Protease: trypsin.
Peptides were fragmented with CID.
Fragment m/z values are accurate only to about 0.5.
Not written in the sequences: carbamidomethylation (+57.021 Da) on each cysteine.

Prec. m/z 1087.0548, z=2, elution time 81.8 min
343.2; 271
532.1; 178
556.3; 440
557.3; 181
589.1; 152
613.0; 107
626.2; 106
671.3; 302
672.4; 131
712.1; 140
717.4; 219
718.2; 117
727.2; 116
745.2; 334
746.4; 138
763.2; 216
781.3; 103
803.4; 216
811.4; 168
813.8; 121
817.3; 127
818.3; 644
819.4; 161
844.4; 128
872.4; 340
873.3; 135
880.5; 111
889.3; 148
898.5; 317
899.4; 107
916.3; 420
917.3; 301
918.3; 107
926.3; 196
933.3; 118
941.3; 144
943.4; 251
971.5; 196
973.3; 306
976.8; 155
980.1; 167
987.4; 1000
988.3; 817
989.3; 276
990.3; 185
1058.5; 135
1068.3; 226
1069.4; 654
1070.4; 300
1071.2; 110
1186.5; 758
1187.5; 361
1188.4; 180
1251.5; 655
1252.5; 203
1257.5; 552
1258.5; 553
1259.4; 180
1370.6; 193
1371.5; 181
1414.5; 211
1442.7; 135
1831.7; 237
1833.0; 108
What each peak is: 343.2 = y3 +PVK, 556.3 = y6 +GGV, 671.3 = y7 +N(+0.98), 818.3 = y8 +F, 933.3 = y9 +D, 1186.5 = y12 +VPG, 1257.5 = y13 +A, 1370.6 = y14 +I, 980.1 = y19^2, 803.4 = b7, 916.3 = b8 +I, 987.4 = b9 +A, 973.3 = y10-17, 1058.5 = a10, 557.3 = y6 isotope, 672.4 = y7 isotope, 819.4 = y8 isotope, 917.3 = b8 isotope, 1187.5 = y12 isotope, 1371.5 = y14 isotope
Assignment: VDCPLFAIAVPGDFN(+0.98)GGVPVK, 95%
Mods: deamidation on N15 | Chemical formula: C100H153N23O29S | Monoisotopic mass: 2172.0925 Da | Intensity explained: 41% | Observed mass: 2172.095 Da | Order not fixed by the main ion series: V1-D2, C3-A7, V10-G12, G16-V18, P19-K21